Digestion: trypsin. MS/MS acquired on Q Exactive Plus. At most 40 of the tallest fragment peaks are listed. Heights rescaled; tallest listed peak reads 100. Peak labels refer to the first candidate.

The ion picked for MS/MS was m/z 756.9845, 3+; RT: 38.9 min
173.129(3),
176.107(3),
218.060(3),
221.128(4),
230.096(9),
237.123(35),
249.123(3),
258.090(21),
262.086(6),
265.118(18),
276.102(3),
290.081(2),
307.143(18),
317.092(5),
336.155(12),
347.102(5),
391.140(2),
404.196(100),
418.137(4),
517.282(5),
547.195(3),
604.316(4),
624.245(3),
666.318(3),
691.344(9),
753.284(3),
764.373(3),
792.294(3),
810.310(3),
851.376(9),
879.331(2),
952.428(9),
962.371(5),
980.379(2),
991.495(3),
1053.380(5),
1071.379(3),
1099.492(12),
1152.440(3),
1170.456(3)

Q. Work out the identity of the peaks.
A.
ion	m/z
y3	404.196
a2	237.123
int. PC[Carbamidomethyl]	258.090
y2	307.143
b2	265.118
b3	336.155
y9	1099.492
y6	691.344
y7	851.376
y8	952.428
int. PC[Carbamidomethyl]-CO	230.096
int. C[Carbamidomethyl]T	262.086
b10-H2O	1053.380
y4	517.282
int. GC[Carbamidomethyl]E	347.102
int. AGC[Carbamidomethyl]E	418.137
y5	604.316
int. FT-CO	221.128
int. GC[Carbamidomethyl]	218.060
b8	810.310
b6	624.245
b7	753.284
int. FT	249.123
b11-H2O	1152.440
b11	1170.456
b10	1071.379
b8-H2O	792.294
int. C[Carbamidomethyl]E	290.081

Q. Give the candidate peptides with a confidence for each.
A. TYAAGC[Carbamidomethyl]EGC[Carbamidomethyl]TVFTC[Carbamidomethyl]SSIPC[Carbamidomethyl]K
Assignment confidence: confident, 99%
Other candidates: n/a

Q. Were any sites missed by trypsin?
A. Zero.

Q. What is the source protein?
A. Metalloproteinase inhibitor 1 (TIMP1, P81546), residues 142 to 161; number of other genes with the same peptide: 1.